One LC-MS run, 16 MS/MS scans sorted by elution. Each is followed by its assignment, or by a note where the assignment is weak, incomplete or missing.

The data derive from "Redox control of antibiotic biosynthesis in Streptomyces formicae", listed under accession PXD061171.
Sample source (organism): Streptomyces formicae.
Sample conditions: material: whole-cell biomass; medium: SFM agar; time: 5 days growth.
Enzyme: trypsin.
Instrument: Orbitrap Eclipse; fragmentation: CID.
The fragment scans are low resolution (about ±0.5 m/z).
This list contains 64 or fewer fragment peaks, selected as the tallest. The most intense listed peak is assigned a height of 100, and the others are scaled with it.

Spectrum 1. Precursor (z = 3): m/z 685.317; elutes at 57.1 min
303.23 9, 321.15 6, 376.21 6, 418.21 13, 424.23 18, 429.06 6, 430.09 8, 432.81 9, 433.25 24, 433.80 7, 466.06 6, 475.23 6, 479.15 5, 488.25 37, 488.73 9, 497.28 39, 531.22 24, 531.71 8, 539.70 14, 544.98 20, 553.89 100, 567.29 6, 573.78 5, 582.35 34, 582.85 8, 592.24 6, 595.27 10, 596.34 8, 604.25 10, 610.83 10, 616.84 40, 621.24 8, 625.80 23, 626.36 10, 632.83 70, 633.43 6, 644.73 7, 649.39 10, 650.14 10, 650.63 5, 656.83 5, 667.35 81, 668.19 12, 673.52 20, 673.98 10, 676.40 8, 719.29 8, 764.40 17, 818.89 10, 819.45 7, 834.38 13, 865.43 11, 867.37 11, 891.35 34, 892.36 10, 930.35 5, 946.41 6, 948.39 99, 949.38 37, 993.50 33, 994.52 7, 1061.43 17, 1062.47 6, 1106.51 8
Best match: [TMTpro]-ATN[Deamidated]GDTQLGGDDWDQR
Match confidence: 95%
Not ruled out: none in contention
Ions assigned:
y2 303.23
y3 418.21
y4 604.25
y5 719.29
y6 834.38
y7 891.35
y8 948.39
y9 1061.43
y9(2+) 531.22
y10(2+) 595.27
b1 376.21
b3 592.24
b4 649.39
b5 764.40
b6 865.43
b6(2+) 433.25
b7 993.50
b7(2+) 497.28
b8 1106.51
b8(2+) 553.89
b9(2+) 582.35
b10(2+) 610.83
b13(2+) 818.89
y8-H2O 930.35
b8-H2O(2+) 544.98
b14-H2O(2+) 867.37
y7 iso1 892.36
y8 iso1 949.38
b7 iso1 994.52
y9 iso1 1062.47

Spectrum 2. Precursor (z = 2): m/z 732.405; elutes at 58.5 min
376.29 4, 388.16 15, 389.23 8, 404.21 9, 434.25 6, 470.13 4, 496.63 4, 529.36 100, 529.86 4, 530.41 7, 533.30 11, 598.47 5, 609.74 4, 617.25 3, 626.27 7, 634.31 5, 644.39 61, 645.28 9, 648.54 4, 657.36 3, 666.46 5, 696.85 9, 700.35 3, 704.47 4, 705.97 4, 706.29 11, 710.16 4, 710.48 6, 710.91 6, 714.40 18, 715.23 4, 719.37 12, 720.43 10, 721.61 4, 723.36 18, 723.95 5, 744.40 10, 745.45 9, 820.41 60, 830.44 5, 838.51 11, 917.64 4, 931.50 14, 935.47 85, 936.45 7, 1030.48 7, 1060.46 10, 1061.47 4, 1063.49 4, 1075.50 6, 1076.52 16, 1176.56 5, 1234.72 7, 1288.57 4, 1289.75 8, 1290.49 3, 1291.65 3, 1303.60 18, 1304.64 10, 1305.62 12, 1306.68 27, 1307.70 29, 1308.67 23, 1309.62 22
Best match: [TMTpro]-VETADN[Deamidated]GALLR
Match confidence: 99%
Not ruled out: none in contention
Ions assigned:
y5 529.36
y6 644.39
y8 830.44
y9 931.50
y10 1060.46
b1 404.21
b2 533.30
b3 634.31
b5 820.41
b6 935.47
b8 1063.49
b9 1176.56
b10 1289.75
a1 376.29
prec-H2O(2+) 723.36
y6 iso1 645.28
b6 iso1 936.45
y10 iso1 1061.47

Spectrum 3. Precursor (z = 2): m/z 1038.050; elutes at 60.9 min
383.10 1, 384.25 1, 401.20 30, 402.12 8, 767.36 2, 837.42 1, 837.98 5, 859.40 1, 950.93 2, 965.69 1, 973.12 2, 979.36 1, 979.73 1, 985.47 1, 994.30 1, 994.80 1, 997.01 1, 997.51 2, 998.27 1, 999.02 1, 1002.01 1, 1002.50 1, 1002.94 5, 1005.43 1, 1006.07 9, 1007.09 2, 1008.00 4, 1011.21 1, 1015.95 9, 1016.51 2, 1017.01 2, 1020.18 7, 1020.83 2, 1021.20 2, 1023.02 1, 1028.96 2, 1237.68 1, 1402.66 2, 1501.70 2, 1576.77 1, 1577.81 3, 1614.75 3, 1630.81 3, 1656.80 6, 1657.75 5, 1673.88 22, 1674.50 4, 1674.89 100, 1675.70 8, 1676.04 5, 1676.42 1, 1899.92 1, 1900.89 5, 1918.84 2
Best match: [TMTpro]-RIVFSSTAATYGDPER picked at isotope +1
Match confidence: 85%
Not ruled out: none in contention
Ions assigned:
y3 401.20
b11 1501.70
b13 1673.88
b13-NH3 1656.80
y3 iso1 402.12
b13-NH3 iso1 1657.75

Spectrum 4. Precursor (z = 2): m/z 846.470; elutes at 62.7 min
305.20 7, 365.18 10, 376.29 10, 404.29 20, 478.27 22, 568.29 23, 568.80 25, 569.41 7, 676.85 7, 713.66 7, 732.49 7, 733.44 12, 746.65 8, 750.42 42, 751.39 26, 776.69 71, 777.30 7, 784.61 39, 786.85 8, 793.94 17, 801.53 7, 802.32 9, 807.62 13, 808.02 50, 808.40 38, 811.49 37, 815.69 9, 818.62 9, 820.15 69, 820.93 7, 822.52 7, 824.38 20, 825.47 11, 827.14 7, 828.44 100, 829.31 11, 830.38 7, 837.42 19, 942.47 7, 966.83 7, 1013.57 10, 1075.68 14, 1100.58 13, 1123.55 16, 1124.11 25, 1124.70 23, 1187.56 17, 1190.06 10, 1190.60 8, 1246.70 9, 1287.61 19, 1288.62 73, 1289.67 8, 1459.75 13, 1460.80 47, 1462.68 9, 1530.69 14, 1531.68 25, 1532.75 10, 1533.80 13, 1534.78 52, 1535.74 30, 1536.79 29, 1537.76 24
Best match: [TMTpro]-VTSSAVPIGEVDGR picked at isotope +1
Match confidence: 35%
Not ruled out: none in contention
Ions assigned:
y13 1287.61
b1 404.29
b5 750.42
b12 1459.75
y8-H2O 824.38
b5-H2O 732.49
a1 376.29
b5 iso1 751.39
y8-H2O iso1 825.47

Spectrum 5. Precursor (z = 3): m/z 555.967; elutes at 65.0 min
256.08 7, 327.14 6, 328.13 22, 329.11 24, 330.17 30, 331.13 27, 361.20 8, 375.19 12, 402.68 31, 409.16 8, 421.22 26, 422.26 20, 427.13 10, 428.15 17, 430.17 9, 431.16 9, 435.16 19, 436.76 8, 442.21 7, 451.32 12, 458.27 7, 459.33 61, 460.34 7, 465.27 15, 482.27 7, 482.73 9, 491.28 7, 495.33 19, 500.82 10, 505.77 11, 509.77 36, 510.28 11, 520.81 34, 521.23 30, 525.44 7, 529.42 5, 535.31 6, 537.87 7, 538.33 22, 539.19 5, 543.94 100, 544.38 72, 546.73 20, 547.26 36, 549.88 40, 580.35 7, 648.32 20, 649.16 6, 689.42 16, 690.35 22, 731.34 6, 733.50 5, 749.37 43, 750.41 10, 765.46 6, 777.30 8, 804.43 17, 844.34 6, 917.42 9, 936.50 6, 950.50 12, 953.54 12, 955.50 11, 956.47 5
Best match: [TMTpro]-WAGNALTTN[Deamidated]GVTR
Match confidence: 85%
Not ruled out: none in contention
Ions assigned:
y5 547.26
y6 648.32
y7 749.37
b1 491.28
b4 733.50
b5 804.43
b6 917.42
b6(2+) 459.33
b7(2+) 509.77
y7-H2O 731.34
b7-H2O(2+) 500.82
y3 or y7(2+) 375.19
prec-H2O(3+) 549.88
y6 iso1 649.16
y7 iso1 750.41

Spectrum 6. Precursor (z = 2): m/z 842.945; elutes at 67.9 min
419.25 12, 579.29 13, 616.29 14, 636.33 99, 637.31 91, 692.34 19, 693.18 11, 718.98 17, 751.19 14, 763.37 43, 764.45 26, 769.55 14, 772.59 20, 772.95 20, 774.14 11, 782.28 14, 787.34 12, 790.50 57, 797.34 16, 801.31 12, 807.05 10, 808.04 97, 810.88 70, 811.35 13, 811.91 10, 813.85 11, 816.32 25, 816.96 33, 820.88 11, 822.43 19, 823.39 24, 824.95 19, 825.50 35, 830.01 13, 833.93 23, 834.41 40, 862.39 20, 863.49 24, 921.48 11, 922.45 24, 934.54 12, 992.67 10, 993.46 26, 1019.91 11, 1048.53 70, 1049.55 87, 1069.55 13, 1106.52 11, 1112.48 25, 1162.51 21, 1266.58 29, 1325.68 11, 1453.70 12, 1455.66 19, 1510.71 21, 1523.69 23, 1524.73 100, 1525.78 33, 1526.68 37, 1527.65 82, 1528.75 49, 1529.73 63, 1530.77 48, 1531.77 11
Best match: [TMTpro]-NC[Carbamidomethyl]LAVADIYQGR picked at isotope +1
Match confidence: 65%
Not ruled out: [TMTpro]-NC[Carbamidomethyl]LAVADIYQ[Deamidated]GR 20%
Either deamidation, or the instrument picked a heavier isotope.
Ions assigned under the best match:
y5 636.33
y6 751.19
y7 822.43
y8 921.48
y9 992.67
b1 419.25
b2 579.29
b3 692.34
b4 763.37
b5 862.39
b7 1048.53
b3 iso1 693.18
b4 iso1 764.45

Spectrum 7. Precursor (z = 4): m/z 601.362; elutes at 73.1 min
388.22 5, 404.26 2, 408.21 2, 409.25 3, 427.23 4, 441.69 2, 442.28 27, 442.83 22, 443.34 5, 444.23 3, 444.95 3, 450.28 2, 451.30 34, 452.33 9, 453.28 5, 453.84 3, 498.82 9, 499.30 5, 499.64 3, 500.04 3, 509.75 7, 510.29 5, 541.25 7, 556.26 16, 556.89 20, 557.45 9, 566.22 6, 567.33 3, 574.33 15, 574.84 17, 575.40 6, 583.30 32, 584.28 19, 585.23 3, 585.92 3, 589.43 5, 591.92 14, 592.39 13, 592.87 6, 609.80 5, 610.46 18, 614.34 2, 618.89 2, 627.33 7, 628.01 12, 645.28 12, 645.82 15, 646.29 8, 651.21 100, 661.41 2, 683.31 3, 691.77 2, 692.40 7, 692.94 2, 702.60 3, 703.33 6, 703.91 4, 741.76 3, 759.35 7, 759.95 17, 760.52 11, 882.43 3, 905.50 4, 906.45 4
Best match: [TMTpro]-VAVDTDLEAADLK[TMTpro]K[TMTpro] picked at isotope +2
Match confidence: 99%
Not ruled out: none in contention
Ions assigned:
y1 451.30
y2(2+) 442.28
y3(2+) 498.82
y5(2+) 591.92
b1 404.26
b6 905.50
b10(2+) 645.82
y4(2+) or b3-H2O 556.26
b3 or b8(2+) 574.33
y1 iso1 452.33

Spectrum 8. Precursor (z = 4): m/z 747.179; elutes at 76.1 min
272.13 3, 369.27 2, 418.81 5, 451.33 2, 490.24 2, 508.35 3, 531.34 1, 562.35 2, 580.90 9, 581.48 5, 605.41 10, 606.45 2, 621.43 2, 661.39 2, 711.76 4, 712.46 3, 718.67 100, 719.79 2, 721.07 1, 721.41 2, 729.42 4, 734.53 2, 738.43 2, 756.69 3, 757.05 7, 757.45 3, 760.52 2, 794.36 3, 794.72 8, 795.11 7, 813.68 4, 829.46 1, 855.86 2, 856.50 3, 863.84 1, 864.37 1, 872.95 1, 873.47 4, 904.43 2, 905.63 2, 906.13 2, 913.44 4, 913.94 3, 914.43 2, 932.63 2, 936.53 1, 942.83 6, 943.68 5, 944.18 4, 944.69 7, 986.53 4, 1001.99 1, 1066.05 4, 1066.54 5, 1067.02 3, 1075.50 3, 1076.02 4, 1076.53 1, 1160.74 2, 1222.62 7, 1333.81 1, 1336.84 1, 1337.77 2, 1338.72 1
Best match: [TMTpro]-K[TMTpro]VPAGVPGVDESWAEHIGK[TMTpro]P
Match confidence: 99%
Not ruled out: none in contention
Ions assigned:
y3 605.41
y4 718.67
y8(2+) 621.43
y10(2+) 729.42
y14(2+) 913.44
y18(2+) 1075.50
b1(2+) 369.27
b2(2+) 418.81
b6(2+) 580.90
b15(2+) 1066.05
y3 iso1 606.45
y4 iso1 719.79

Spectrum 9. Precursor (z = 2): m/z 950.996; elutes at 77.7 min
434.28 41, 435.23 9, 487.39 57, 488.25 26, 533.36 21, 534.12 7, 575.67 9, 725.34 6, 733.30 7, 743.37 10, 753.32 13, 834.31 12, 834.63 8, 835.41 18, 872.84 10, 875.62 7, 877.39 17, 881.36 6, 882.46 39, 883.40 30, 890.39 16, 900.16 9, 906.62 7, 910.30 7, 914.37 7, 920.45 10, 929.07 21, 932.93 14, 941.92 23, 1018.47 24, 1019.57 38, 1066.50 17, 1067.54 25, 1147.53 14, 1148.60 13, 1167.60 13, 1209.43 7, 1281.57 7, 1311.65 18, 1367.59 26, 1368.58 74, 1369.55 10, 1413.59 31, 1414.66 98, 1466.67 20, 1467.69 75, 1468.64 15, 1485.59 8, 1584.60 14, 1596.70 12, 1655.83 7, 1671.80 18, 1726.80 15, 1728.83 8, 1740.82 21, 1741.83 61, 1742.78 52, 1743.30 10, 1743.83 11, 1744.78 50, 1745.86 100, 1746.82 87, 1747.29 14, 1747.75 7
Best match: [TMTpro]-EVGYEALTMDAVAAR picked at isotope +1
Match confidence: 99%
Not ruled out: none in contention
Ions assigned:
y5 487.39
y7 733.30
y8 834.31
y10 1018.47
y11 1147.53
y13 1367.59
y14 1466.67
b1 434.28
b2 533.36
b4 753.32
b5 882.46
b7 1066.50
b8 1167.60
b10 1413.59
b9-NH3 1281.57
b1 iso1 435.23

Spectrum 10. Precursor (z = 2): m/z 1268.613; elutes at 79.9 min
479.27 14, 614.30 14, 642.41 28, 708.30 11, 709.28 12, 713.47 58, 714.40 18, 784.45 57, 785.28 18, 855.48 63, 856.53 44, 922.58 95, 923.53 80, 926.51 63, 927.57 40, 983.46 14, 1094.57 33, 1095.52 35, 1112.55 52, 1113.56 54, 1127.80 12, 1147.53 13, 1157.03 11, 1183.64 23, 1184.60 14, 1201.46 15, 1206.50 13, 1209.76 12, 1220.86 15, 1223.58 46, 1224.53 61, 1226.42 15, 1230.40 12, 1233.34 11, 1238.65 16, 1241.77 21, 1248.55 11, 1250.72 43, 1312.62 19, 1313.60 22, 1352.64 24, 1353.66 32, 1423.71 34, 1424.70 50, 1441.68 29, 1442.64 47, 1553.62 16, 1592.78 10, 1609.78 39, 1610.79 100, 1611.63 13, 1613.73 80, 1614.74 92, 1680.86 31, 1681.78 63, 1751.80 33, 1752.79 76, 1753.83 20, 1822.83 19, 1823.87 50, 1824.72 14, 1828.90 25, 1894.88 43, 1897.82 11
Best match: [TMTpro]-SSYAAAAGEAEEGDTLSFADLR picked at isotope +1
Match confidence: 99%
Not ruled out: none in contention
Ions assigned:
y6 708.30
y8 922.58
y10 1094.57
y11 1223.58
y12 1352.64
y13 1423.71
y15 1609.78
y16 1680.86
y17 1751.80
y18 1822.83
b2 479.27
b3 642.41
b4 713.47
b5 784.45
b6 855.48
b7 926.51
b8 983.46
b9 1112.55
b10 1183.64
b11 1312.62
b12 1441.68
b14 1613.73
y11-NH3 1206.50
y15-NH3 1592.78
a3 614.30
b4 iso1 714.40
b5 iso1 785.28
b6 iso1 856.53
b7 iso1 927.57
b10 iso1 1184.60
b14 iso1 1614.74

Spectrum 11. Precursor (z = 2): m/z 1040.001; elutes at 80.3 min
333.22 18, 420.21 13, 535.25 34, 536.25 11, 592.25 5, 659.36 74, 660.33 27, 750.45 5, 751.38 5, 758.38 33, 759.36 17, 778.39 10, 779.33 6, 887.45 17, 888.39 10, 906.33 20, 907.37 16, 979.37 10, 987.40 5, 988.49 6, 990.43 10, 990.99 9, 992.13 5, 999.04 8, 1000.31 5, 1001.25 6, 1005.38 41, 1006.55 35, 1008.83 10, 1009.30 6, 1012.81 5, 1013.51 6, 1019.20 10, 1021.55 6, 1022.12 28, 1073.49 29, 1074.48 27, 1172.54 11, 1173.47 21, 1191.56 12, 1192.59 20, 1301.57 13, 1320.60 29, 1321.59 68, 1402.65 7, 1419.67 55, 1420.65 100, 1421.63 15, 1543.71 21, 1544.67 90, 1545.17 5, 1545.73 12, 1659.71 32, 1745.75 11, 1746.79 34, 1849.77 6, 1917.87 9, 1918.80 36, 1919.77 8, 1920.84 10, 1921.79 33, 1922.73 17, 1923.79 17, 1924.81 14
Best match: [TMTpro]-DDGWQVWEVPGGDGTR picked at isotope +1
Match confidence: 98%
Not ruled out: none in contention
Ions assigned:
y3 333.22
y7 659.36
y8 758.38
y9 887.45
y10 1073.49
y11 1172.54
y14 1543.71
b1 420.21
b2 535.25
b3 592.25
b4 778.39
b5 906.33
b6 1005.38
b7 1191.56
b8 1320.60
b9 1419.67
b13 1745.75
b6-H2O 987.40
b6-NH3 988.49
b7-H2O 1173.47
b9-NH3 1402.65
a4 750.45
b2 iso1 536.25
y7 iso1 660.33
y8 iso1 759.36
b4 iso1 779.33

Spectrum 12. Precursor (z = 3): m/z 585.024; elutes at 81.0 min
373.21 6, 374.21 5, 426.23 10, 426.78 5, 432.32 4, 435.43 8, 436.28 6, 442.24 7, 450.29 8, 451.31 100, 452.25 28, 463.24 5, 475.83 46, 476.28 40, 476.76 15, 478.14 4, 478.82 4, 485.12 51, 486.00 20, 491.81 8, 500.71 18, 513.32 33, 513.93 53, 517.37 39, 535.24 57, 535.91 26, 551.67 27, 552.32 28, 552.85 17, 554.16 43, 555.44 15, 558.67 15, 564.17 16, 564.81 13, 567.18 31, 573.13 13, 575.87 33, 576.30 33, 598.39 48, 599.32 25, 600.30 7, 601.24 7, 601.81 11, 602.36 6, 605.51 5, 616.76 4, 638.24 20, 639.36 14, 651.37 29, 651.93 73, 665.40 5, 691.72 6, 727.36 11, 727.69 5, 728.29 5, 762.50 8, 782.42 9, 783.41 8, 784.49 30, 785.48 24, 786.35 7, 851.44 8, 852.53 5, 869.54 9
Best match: [TMTpro]-LVPPASVGEFK[TMTpro] picked at isotope +1
Match confidence: 99%
Not ruled out: none in contention
Ions assigned:
y1 451.31
y2 598.39
y3 727.36
y4 784.49
y5(2+) 442.24
b2 517.37
b5 782.42
b6 869.54
b6(2+) 435.43
b7(2+) 485.12
b8(2+) 513.32
b10(2+) 651.37
b7-H2O(2+) 475.83
y1 iso1 452.25

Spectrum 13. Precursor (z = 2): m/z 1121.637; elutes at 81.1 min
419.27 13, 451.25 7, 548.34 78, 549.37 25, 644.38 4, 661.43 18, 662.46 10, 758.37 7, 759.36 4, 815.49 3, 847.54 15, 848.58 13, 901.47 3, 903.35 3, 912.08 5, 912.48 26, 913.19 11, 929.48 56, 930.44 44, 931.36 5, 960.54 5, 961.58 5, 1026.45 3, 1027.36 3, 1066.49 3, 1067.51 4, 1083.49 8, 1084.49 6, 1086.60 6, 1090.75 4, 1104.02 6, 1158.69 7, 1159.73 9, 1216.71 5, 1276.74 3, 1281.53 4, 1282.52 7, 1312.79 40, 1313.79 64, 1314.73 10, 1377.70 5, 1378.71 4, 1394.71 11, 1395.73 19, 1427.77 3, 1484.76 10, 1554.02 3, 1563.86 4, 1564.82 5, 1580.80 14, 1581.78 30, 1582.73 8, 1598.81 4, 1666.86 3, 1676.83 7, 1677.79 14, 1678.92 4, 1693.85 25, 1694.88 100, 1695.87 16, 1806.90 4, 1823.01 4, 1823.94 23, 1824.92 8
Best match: [TMTpro]-NPQNGN[Deamidated]PGPTLWLPK[TMTpro]
Match confidence: 90%
Not ruled out: none in contention
Ions assigned:
y1 451.25
y2 548.34
y3 661.43
y4 847.54
y5 960.54
y7 1158.69
y9 1312.79
y10 1427.77
y11 1484.76
y12 1598.81
y14 1823.94
b1 419.27
b4 758.37
b5 815.49
b8 1084.49
b10 1282.52
b11 1395.73
b12 1581.78
b13 1694.88
y12-H2O 1580.80
y14-NH3 1806.90
b6-H2O 912.48
b8-H2O 1066.49
b8-NH3 1067.51
b11-H2O 1377.70
b12-H2O 1563.86
b12-NH3 1564.82
b13-H2O 1676.83
b13-NH3 1677.79
a13 1666.86
y2 iso1 549.37
y3 iso1 662.46
b4 iso1 759.36
b12 iso1 1582.73
b13-NH3 iso1 1678.92
b13 iso1 1695.87
y14 iso1 1824.92

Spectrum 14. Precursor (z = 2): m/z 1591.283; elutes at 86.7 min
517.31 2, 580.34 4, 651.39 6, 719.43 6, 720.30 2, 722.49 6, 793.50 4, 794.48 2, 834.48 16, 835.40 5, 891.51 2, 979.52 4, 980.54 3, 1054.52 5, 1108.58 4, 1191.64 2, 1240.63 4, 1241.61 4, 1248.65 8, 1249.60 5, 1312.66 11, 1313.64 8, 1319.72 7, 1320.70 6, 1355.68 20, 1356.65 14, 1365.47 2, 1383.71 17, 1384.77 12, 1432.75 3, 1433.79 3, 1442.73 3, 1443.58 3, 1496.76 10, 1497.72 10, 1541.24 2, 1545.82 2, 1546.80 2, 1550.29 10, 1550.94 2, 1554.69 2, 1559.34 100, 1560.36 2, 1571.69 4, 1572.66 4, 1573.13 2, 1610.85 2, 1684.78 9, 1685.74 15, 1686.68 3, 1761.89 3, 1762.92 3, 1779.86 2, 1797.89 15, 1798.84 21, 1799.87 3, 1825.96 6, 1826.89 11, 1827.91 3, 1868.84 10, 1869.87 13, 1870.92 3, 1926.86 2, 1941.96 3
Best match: [TMTpro]-VLSDDGYGEDSEIIAGM[Oxidation]EWAAAEK[TMTpro] picked at isotope +1
Match confidence: 99%
Not ruled out: none in contention
Ions assigned:
y2 580.34
y3 651.39
y4 722.49
y5 793.50
y6 979.52
y7 1108.58
y9 1312.66
y10 1383.71
y11 1496.76
y14 1825.96
b4 719.43
b5 834.48
b6 891.51
b7 1054.52
b9 1240.63
b10 1355.68
b11 1442.73
b12 1571.69
b13 1684.78
b14 1797.89
b15 1868.84
b12-NH3 1554.69
b14-H2O 1779.86
b4 iso1 720.30
y5 iso1 794.48
b5 iso1 835.40
y6 iso1 980.54
b9 iso1 1241.61
y9 iso1 1313.64
b10 iso1 1356.65
y10 iso1 1384.77
b11 iso1 1443.58
y11 iso1 1497.72
b12 iso1 1572.66
b15 iso1 1869.87

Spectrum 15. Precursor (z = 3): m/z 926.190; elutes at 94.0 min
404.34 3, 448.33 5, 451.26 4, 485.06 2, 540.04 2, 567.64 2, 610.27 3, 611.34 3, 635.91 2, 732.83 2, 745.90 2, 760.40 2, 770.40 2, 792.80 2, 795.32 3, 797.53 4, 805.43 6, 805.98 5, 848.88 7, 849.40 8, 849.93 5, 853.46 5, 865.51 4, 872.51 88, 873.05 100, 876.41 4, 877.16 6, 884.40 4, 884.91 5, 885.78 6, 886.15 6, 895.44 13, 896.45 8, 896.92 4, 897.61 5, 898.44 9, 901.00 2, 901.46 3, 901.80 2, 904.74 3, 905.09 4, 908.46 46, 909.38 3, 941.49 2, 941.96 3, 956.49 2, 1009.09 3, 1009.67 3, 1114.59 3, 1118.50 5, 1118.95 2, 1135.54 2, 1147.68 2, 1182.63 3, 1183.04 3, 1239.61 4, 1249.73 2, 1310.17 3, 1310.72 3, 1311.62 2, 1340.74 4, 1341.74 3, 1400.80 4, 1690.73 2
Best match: [TMTpro]-C[Carbamidomethyl]PVVPVAQWGANLALPPYSK[TMTpro] picked at isotope +1
Match confidence: 85%
Not ruled out: none in contention
Ions assigned:
y1 451.26
y5 895.44
y5(2+) 448.33
b4 760.40
b6 956.49
b7-H2O 1009.67
y5 iso1 896.45

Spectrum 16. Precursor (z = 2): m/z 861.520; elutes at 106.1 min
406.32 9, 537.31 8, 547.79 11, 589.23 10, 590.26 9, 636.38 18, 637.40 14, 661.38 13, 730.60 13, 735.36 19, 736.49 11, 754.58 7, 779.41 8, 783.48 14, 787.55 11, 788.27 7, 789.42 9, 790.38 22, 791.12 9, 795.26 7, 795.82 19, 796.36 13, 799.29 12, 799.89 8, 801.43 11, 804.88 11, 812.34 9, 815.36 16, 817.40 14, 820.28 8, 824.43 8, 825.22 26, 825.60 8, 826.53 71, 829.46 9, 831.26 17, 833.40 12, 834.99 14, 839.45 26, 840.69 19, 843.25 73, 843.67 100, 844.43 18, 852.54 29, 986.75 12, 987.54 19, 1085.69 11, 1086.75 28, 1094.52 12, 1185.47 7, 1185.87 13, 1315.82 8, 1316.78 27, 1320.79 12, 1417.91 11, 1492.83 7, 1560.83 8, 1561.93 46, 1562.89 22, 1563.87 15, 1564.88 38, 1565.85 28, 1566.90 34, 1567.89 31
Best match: [TMTpro]-TMVVTSLGLLLGGR picked at isotope +1
Match confidence: 35%
Not ruled out: none in contention
Ions assigned:
y10 986.75
y11 1085.69
y13 1315.82
b1 406.32
b2 537.31
b3 636.38
b4 735.36
b4 iso1 736.49